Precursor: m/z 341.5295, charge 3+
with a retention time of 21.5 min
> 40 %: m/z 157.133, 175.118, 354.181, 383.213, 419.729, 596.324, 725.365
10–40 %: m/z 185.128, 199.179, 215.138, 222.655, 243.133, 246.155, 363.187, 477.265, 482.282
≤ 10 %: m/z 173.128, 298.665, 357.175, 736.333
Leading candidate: ALIENVHAR - 0.99
Calculated monoisotopic mass: 1021.5669 Da
Matched intensity: 88%
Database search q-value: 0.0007
Precursor neutral mass: 1021.567 Da
Order taken from the database: A1-L2
Fragment annotation: a2 (157.133); y1 (175.118); b2 (185.128); int(IE-CO) (215.138); int(IE) (243.133); y2 (246.155); y5++ (298.665); y6-H2O++ (354.181); int(IEN) (357.175); y6++ (363.187); y3 (383.213); y7++ (419.729); y4 (482.282); y5 (596.324); y6 (725.365)

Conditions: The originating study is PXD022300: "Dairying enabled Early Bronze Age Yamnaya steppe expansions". Recorded for this sample: organism: Homo sapiens; material: dental calculus (ancient). The protease here was trypsin. Instrument = Q Exactive HF.